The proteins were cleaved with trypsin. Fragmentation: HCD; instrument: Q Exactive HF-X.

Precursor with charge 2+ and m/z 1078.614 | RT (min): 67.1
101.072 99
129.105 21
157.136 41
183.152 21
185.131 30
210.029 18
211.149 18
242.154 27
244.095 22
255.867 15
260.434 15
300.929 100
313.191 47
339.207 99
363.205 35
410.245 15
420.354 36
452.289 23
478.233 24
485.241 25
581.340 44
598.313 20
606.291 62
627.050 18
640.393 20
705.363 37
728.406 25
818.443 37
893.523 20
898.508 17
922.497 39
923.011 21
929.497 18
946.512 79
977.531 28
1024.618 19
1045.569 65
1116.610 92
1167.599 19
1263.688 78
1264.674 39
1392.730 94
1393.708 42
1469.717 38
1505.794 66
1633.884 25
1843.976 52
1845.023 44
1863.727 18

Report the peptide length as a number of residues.
It contains 19 residues.

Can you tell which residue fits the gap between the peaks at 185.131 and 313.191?
The difference is 128.060, which corresponds to glutamine (Q), residue mass 128.059.

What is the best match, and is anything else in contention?
  ALQPLQLEFAVQLVQDTSR: strong, 90%

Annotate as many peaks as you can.
101.072 (imm. Q); 157.136 (a2); 183.152 (internal PL-CO); 185.131 (b2); 211.149 (internal PL); 242.154 (internal LQ); 244.095 (internal QD); 313.191 (b3); 339.207 (internal LQP); 363.205 (y3); 410.245 (b4); 452.289 (internal LQPL); 478.233 (y4); 581.340 (internal PLQLE); 606.291 (y5); 705.363 (y6); 728.406 (internal PLQLEF); 818.443 (y7); 893.523 (b8); 922.497 (y16²⁺); 929.497 (y8-NH3); 946.512 (y8); 977.531 (y17-H2O²⁺); 1045.569 (y9); 1116.610 (y10); 1263.688 (y11); 1392.730 (y12); 1505.794 (y13); 1633.884 (y14)

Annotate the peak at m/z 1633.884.
m/z 1633.884 is labelled y14, which refers to the last 14 residues (QLEFAVQLVQDTSR), charge 1+.

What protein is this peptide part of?
Gamma-glutamyl phosphate reductase (proA, A0A2X0QBY5, Brochothrix thermosphacta), residues 165 to 183.

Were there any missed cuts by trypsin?
Missed cleavages: none.